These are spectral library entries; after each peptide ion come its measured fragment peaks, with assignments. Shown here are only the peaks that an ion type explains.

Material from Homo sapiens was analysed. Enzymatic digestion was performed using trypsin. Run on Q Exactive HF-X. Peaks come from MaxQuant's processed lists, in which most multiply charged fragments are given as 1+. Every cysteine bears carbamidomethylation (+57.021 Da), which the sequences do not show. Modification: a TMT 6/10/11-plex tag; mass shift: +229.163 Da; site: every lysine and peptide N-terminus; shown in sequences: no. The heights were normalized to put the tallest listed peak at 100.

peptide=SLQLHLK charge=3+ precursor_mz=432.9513
101.071	8	imm. Q
110.071	100	imm. H
223.155	8	internal LH-CO
230.170	52	intact tag
251.150	8	internal LH
317.202	11	b1
376.275	68	y1
402.291	6	a2
430.286	31	b2
489.360	67	y2
530.350	10	a3
558.345	74	b3
626.419	30	y3
643.434	7	a4
671.430	32	b4
739.503	4	y4
780.494	8	a5
808.488	7	b5
Probability correct: 0.99

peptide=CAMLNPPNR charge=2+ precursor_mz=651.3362
158.092	2	y1-NH3
175.119	14	y1
230.170	48	intact tag
362.206	3	a1
369.188	4	y3-NH3
390.201	9	b1
461.238	7	b2
466.241	18	y4-NH3
483.267	10	y4
592.278	11	b3
642.823	4	precursor-NH3++
705.363	10	b4
819.406	19	b5
912.472	5	y8
1301.666	100	precursor
Probability correct: 0.99

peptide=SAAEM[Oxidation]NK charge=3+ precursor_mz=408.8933
102.055	19	imm. E
230.170	100	intact tag
317.202	16	b1
360.244	12	a2
376.276	61	y1
388.239	72	b2
431.282	23	a3
459.277	92	b3
473.292	13	y2-NH3
490.319	45	y2
560.325	16	a4
570.307	5	b4-H2O
573.354	7	y3-CH4SO
588.319	54	b4
Probability correct: 0.99

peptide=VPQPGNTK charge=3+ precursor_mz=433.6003
155.081	12	internal PG
198.124	2	internal PQ-CO
226.119	7	internal PQ
230.170	27	intact tag
269.124	8	internal PGN
287.182	2	y3-H2O++
301.243	19	a1
329.238	100	b1
376.276	25	y1
426.292	8	b2
459.314	3	y2-H2O
477.324	25	y2
526.356	19	a3
554.351	52	b3
573.358	5	y3-H2O
574.340	7	y3-NH3
591.368	23	y3
630.379	5	y4-H2O
631.361	12	y4-NH3
648.389	23	y4
691.398	2	b5-NH3
727.431	2	y5-H2O
728.414	9	y5-NH3
745.442	16	y5
Probability correct: 0.99

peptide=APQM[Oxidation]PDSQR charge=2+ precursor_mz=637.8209
112.087	6	imm. R-NH3
158.093	9	y1-NH3
175.119	44	y1
230.170	70	intact tag
273.213	62	a1
301.207	95	b1
390.210	100	y3
498.324	24	a3
526.320	28	b3
602.289	20	y5
609.357	21	b4-CH4SO
673.354	6	b4
685.327	6	y6-CH4SO
821.435	30	b6-CH4SO
910.438	94	y8-CH4SO
974.438	7	y8
1274.639	67	precursor
Probability correct: 0.98